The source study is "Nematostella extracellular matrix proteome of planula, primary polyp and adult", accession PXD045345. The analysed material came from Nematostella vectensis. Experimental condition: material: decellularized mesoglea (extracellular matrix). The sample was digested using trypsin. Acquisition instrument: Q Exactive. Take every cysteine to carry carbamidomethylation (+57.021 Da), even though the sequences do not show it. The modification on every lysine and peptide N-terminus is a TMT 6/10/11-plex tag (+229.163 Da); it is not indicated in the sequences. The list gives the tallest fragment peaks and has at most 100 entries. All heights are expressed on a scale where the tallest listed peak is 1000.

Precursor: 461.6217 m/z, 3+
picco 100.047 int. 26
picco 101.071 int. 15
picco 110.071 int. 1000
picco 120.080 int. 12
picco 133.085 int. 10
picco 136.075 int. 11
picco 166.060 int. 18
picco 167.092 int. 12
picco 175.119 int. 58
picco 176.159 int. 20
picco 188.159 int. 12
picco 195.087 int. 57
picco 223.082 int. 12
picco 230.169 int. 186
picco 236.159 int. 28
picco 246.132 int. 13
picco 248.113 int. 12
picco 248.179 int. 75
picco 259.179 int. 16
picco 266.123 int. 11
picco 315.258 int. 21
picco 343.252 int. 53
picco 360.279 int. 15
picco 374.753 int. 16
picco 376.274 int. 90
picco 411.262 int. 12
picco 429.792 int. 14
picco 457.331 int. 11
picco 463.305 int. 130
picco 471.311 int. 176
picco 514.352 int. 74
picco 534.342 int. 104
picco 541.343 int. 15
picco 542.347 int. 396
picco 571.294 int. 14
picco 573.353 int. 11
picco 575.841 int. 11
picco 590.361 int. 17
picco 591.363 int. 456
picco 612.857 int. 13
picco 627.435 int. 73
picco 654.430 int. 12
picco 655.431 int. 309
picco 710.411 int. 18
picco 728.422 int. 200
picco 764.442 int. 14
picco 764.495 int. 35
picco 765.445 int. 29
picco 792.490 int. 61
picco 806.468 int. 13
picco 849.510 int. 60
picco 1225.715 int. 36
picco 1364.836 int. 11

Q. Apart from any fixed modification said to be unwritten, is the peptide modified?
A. No, nothing to report.

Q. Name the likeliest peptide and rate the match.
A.
1) LQALHGASK | 99%

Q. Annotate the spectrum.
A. 110.071 H immonium, 591.363 y(4)+, 542.347 b(3)+, 655.431 b(4)+, 728.422 y(5)+, 230.169 intact tag, 471.311 b(2)+, 463.305 y(2)+, 534.342 y(3)+, 376.274 y(1)+, 514.352 a(3)+, 627.435 a(4)+, 792.490 b(5)+, 849.510 b(6)+, 195.087 int. HG, 343.252 b(1)+, 764.495 a(5)+, 315.258 a(1)+, 710.411 y(5)-H2O+, 101.071 Q immonium, 167.092 int. HG-CO, 266.123 int. HGA, 573.353 y(4)-H2O+

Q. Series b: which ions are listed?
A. b1, b2, b3, b4, b5 and b6.

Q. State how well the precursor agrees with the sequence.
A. From the calculated m/z, 461.6222, an error of -1.1 ppm follows.

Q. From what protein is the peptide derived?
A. I/LWEQ domain-containing protein (NEMVEDRAFT_v1g123513, A7SM91), residues 169 to 177.

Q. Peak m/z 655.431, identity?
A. Ion: b(4)+. m/z: 655.431. Corresponds to the first 4 residues (LQAL), charge 1+.